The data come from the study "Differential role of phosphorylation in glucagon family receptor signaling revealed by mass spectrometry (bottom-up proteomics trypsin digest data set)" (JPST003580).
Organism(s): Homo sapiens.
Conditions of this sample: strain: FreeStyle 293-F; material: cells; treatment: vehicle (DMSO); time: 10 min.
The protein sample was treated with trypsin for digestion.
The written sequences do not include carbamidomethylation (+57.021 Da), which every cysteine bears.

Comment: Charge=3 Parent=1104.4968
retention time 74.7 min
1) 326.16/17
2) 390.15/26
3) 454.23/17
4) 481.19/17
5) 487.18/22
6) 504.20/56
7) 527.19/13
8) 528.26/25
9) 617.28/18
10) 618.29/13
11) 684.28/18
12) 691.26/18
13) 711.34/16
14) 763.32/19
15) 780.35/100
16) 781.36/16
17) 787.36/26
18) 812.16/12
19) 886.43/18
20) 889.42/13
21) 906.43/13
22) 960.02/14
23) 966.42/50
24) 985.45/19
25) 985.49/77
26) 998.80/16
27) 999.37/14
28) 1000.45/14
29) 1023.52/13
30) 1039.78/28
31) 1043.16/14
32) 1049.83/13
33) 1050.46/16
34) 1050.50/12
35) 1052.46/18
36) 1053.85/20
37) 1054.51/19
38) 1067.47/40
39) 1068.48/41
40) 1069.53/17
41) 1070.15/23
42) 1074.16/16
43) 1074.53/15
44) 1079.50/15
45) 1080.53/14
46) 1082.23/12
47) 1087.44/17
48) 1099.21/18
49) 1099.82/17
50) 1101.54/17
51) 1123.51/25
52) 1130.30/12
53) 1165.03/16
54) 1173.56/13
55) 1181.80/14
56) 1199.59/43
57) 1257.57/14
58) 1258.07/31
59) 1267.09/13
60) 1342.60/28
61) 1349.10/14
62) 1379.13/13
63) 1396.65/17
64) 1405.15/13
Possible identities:
1) TPEVTCVVVDVSQDDPEVQFTWYINNEQ (0.90)
Precursor mass error: -8.8 ppm | Share of listed intensity explained: 46% | Bonds covered: 12 of 27 | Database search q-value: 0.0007 | Neutral mass: 3310.469 Da | Termini: one end was not made by the enzyme
Fragment assignments:
1) 326.16/17 <?>
2) 390.15/26 <y3>
3) 454.23/17 <int(PEVQ)>
4) 481.19/17 <?>
5) 487.18/22 <y4-17>
6) 504.20/56 <y4>
7) 527.19/13 <?>
8) 528.26/25 <b5>
9) 617.28/18 <y5>
10) 618.29/13 <?>
11) 684.28/18 <?>
12) 691.26/18 <?>
13) 711.34/16 <?>
14) 763.32/19 <y6-17>
15) 780.35/100 <y6>
16) 781.36/16 <?>
17) 787.36/26 <b7>
18) 812.16/12 <?>
19) 886.43/18 <b8>
20) 889.42/13 <?>
21) 906.43/13 <?>
22) 960.02/14 <?>
23) 966.42/50 <y7>
24) 985.45/19 <?>
25) 985.49/77 <b9>
26) 998.80/16 <?>
27) 999.37/14 <?>
28) 1000.45/14 <?>
29) 1023.52/13 <?>
30) 1039.78/28 <?>
31) 1043.16/14 <?>
32) 1049.83/13 <?>
33) 1050.46/16 <y8-17>
34) 1050.50/12 <?>
35) 1052.46/18 <?>
36) 1053.85/20 <?>
37) 1054.51/19 <?>
38) 1067.47/40 <y8>
39) 1068.48/41 <y8 M+1>
40) 1069.53/17 <?>
41) 1070.15/23 <?>
42) 1074.16/16 <?>
43) 1074.53/15 <?>
44) 1079.50/15 <?>
45) 1080.53/14 <?>
46) 1082.23/12 <?>
47) 1087.44/17 <?>
48) 1099.21/18 <?>
49) 1099.82/17 <?>
50) 1101.54/17 <?>
51) 1123.51/25 <?>
52) 1130.30/12 <?>
53) 1165.03/16 <?>
54) 1173.56/13 <?>
55) 1181.80/14 <?>
56) 1199.59/43 <b11>
57) 1257.57/14 <?>
58) 1258.07/31 <?>
59) 1267.09/13 <?>
60) 1342.60/28 <y10>
61) 1349.10/14 <?>
62) 1379.13/13 <?>
63) 1396.65/17 <b13-18>
64) 1405.15/13 <?>